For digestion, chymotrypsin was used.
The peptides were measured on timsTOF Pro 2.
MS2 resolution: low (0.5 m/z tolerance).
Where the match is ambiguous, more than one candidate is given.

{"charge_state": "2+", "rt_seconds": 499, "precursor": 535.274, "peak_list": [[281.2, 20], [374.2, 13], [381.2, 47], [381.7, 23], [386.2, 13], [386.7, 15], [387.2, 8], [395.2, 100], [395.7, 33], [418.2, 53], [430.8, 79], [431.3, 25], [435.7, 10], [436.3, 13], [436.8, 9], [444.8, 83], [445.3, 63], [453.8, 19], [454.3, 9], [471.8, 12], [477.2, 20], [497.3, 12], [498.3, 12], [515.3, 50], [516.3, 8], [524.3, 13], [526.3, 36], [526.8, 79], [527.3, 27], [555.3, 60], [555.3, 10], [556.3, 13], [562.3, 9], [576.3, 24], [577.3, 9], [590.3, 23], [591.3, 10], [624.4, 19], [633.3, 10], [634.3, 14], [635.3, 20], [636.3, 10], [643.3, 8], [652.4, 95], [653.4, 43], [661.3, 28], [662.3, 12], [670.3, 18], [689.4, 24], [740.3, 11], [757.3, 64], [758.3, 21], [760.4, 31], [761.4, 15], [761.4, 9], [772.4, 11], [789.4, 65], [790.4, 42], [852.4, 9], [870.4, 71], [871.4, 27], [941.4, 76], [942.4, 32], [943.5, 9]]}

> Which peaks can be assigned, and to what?
y2+ +VY	281.2
y3+ +H	418.2
y4+ +H	555.3
y5+ +D	670.3
y6+ +S	757.3
y7+ +L	870.4
y8+ +A	941.4
b5+	515.3
b6+ +H	652.4
b7+ +H	789.4
b7++	395.2
b8++ +V	444.8
y7-H2O+	852.4
b5-H2O+	497.3
b6-H2O+	634.3
b6-NH3+	635.3
b7-NH3+	772.4
prec-H2O++	526.3
b5+ M+1	516.3
b6-NH3+ M+1	636.3
b6+ M+1	653.4
y6+ M+1	758.3
b7+ M+1	790.4
y8+ M+1	942.4

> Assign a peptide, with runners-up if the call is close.
KALSDHHVY (prob. 0.99)

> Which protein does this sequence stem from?
Fructose-bisphosphate aldolase C (ALDOC, P09972), residues 215 to 223.